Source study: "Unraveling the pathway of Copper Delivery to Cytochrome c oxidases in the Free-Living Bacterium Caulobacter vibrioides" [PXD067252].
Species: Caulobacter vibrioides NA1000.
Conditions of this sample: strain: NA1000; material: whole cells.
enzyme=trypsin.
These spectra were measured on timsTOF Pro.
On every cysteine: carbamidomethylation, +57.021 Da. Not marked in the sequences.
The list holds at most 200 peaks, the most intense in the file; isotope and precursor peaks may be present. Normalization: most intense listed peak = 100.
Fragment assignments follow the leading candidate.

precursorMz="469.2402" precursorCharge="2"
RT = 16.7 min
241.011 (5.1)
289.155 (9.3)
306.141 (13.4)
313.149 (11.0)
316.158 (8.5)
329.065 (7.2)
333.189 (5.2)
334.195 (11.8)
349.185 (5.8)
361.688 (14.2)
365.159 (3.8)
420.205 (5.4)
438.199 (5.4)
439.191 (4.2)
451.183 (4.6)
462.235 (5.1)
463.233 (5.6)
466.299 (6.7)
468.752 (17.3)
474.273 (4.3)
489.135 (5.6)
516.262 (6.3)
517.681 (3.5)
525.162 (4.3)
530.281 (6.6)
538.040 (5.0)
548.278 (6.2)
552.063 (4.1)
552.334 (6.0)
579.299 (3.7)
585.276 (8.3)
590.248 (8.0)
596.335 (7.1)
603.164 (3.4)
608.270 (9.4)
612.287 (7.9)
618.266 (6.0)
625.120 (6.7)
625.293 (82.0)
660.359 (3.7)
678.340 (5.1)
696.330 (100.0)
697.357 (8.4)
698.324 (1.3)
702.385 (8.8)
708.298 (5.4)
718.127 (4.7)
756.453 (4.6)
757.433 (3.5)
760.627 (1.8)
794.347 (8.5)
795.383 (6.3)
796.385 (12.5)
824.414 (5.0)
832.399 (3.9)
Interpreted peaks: 333.189 -> y(3) +ASR, 462.235 -> y(4) +E, 625.293 -> y(5) +Y, 313.149 -> y(5)++, 696.330 -> y(6) +A, 316.158 -> y(3)-NH3, 608.270 -> y(5)-NH3, 451.183 -> int. YEAS
What it could be:
1) AAVAYEASR (prob. 0.99)
Molecular formula: C40H64N12O14
Monoisotopic mass: 936.4665 Da
Error: -0.7 ppm
Share of listed intensity explained: 43%
Bonds covered: 4 of 8
Organism: Caulobacter vibrioides
Measured neutral mass: 936.466 Da
Order taken from the database: A1-V3, A7-R9